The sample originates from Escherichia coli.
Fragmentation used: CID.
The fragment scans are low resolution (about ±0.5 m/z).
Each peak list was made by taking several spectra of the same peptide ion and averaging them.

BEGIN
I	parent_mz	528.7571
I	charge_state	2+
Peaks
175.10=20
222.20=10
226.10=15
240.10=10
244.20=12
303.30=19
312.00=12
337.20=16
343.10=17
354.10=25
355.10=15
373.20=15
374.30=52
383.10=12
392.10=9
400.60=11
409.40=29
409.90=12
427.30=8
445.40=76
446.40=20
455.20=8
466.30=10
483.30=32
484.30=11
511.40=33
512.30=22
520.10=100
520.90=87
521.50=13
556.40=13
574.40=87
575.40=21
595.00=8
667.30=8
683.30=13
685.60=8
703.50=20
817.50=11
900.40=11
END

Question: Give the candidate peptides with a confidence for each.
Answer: Q[Gln->pyro-Glu]QNEEAAKR (secure, 99%)

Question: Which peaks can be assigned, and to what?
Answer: y1 = 175.10; b2-18 = 222.20; b2 = 240.10; y2 = 303.30; b3-17 = 337.20; b3 = 354.10; y3 = 374.30; y7^2+ = 409.40; y4 = 445.40; y4 M+1 = 446.40; a4 = 455.20; b4-17 = 466.30; b4 = 483.30; b4 M+1 = 484.30; precursor-18^2+ = 520.10; y5-18 = 556.40; y5 = 574.40; y5 M+1 = 575.40; b6 = 683.30; y6 = 703.50; y7 = 817.50

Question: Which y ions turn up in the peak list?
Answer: y1, y2, y3, y4, y5, y6 and y7.